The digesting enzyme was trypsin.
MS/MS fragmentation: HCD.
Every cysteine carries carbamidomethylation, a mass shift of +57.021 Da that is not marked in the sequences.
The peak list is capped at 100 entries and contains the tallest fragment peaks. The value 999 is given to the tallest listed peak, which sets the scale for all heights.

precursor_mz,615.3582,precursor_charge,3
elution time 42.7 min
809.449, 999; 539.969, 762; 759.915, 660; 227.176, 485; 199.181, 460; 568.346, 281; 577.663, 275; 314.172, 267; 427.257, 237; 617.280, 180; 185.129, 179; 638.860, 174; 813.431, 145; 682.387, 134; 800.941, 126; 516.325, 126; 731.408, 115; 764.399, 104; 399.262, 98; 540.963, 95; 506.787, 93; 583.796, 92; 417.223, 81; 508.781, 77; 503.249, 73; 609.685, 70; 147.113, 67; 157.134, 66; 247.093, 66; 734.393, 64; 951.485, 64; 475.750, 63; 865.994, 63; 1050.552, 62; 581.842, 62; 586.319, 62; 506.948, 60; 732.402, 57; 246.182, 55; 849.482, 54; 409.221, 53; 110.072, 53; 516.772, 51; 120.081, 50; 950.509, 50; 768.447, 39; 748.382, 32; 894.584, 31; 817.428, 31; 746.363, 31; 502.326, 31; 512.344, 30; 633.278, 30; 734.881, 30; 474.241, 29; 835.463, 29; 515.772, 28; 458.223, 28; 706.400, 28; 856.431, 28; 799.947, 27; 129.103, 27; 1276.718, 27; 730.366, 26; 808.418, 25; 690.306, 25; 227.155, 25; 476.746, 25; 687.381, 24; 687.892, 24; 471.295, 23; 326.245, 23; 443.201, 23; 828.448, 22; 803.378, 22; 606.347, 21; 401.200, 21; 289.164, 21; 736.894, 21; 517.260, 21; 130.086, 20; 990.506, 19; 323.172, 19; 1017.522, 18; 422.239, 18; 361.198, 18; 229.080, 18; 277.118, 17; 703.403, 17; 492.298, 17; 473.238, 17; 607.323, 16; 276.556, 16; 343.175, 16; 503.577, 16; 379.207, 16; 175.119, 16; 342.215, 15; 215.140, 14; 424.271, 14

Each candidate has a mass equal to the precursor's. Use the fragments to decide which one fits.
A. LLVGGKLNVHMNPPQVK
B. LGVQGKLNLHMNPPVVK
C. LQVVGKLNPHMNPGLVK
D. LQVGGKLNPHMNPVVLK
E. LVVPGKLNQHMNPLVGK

The answer is LLVGGKLNVHMNPPQVK, option A. Ion types: b and y; matched: 20 for A, 5 for B, 5 for C, 3 for D and 3 for E.

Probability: 0.99
Labelled peaks:
147.113 y1 +K
246.182 y2 +V
471.295 y4 +PQ
568.346 y5 +P
682.387 y6 +N
813.431 y7 +M
475.750 y8^2 +H
731.408 y13^2
759.915 y14^2 +G
506.948 y14^3
809.449 y15^2 +V
539.969 y15^3
865.994 y16^2 +L
577.663 y16^3
227.176 b2 +LL
326.245 b3 +V
894.584 b9
516.325 b10^2 +H
581.842 b11^2 +M
1276.718 b12 +N
638.860 b12^2
799.947 b15^2 +PPQ
849.482 b16^2 +V
129.103 y1-H2O
130.086 y1-NH3
516.772 y9-NH3^2
800.941 y15-NH3^2
199.181 a2
609.685 prec-NH3^3
323.172 int. PPQ
342.215 int. VGGK
422.239 int. PPQV
110.072 imm H